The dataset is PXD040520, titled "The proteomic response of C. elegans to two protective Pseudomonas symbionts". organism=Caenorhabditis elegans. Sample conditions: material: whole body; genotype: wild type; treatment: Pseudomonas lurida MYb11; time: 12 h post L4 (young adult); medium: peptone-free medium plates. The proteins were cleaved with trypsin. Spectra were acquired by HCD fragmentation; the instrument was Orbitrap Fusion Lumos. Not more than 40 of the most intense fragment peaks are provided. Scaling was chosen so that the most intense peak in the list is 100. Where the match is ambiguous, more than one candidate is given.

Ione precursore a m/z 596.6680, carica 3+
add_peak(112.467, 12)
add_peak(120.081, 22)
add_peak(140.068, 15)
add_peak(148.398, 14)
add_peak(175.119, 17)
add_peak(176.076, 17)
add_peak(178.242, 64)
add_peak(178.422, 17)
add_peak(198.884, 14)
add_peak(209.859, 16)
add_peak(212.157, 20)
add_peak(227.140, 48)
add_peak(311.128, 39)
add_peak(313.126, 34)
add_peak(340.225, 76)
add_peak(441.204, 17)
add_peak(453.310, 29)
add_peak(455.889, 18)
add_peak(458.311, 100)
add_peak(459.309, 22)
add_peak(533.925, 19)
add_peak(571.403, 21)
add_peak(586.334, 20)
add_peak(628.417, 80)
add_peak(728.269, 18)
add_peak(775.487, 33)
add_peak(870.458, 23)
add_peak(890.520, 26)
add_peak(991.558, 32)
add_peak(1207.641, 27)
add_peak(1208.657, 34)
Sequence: [Acetyl]-ALLLQSETDFGLGLLR
Certainty: 99%
Chemical formula: C81H134N20O25
Monoisotopic mass: 1786.9829 Da
Precursor mass error: -0.4 ppm
Matched intensity: 52%
Backbone bonds with an ion: 10 of 15
Protein: Serpin domain-containing protein (srp-7, A9Z1L1)
Taxon: Caenorhabditis elegans
Precursor neutral mass: 1786.982 Da
Assignments:
y1 +R: 175.12
y4 +GLL: 458.31
y6 +GL: 628.42
y7 +F: 775.49
y8 +D: 890.52
y9 +T: 991.56
y11 +SE: 1207.64
b2 +[Acetyl]-AL: 227.14
b3 +L: 340.23
b4 +L: 453.31
immonium F: 120.08